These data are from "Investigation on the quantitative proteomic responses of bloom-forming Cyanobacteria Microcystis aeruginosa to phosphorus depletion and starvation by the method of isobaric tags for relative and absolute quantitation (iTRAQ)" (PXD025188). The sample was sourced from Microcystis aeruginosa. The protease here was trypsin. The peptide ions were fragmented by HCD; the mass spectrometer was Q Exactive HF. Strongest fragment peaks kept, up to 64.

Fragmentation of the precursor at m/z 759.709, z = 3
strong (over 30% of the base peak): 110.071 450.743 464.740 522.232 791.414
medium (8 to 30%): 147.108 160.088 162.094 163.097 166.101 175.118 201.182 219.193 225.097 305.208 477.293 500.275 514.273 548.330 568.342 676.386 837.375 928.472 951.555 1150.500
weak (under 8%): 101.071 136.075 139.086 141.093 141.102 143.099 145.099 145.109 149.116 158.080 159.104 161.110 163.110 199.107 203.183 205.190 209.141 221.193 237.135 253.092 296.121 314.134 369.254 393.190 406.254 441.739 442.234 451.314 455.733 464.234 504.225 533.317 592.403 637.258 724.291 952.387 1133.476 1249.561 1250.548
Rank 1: [+304.2054]-TAAQDHVVPTDLSN[+0.9840]EMSR isolated at M+1
Probability correct: 0.90
Next best: none
Modified residues: an iTRAQ 8-plex tag on the N-terminus and deamidation on N14
Monoisotopic mass: 2275.1057 Da
Backbone bonds with an ion: 15 of 17
Neutral mass: 2276.105 Da (M+1 peak)
What each peak is:
101.071 → imm. Q
110.071 → imm. H
175.118 → y1
199.107 → internal PT
225.097 → internal DH-28
237.135 → internal HV
253.092 → internal DH
296.121 → internal PTD-18
305.208 → cleaved tag
314.134 → internal PTD
393.190 → y3
406.254 → b1
455.733 → b6-18^2
464.740 → b6^2
477.293 → b2
504.225 → y4-18
514.273 → b7^2
522.232 → y4
548.330 → b3
637.258 → y5
676.386 → b4
724.291 → y6
791.414 → b5
837.375 → y7
928.472 → b6
952.387 → y8
1133.476 → y10-17
1150.500 → y10
1249.561 → y11